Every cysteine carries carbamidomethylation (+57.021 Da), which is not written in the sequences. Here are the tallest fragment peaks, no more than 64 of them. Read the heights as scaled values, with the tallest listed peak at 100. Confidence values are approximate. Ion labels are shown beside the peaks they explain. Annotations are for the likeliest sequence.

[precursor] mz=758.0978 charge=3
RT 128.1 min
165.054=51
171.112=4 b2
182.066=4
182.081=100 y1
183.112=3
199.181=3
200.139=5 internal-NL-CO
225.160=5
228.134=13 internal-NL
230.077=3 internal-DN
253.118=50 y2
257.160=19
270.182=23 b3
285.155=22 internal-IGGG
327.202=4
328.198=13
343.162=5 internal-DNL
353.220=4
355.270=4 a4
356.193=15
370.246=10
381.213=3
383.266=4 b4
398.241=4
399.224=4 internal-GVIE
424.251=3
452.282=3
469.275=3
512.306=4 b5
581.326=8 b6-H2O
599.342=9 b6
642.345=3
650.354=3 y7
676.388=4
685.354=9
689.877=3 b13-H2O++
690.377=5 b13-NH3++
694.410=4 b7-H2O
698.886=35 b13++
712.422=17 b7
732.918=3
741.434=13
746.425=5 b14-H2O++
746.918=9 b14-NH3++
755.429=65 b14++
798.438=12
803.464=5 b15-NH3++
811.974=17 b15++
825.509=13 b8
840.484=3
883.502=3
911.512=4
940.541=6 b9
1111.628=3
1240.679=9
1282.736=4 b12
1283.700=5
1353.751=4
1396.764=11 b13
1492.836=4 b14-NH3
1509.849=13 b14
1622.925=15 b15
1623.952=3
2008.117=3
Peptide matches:
1. IGVIESLLDKVDNLIIGGGLAY - near certain, 99%
PTMs: none; Formula: C104H174N24O32; Calculated monoisotopic mass: 2271.2726 Da; Precursor error: -0.5 ppm; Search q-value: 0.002; Species: Bacillus subtilis

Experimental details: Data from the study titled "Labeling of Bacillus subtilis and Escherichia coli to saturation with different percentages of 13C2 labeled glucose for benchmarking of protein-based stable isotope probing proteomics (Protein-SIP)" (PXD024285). Species listed for the study: Escherichia coli and Bacillus subtilis subsp. subtilis 6051-HGW. Experimental condition: strain: ATCC 6051; material: cells; medium: Bacillus minimal medium with glucose; treatment: glucose-2-13C labeling; dose: 0% 13C2 glucose (natural abundance). The digest was prepared with trypsin. Instrument: Q Exactive Plus; fragmentation: HCD.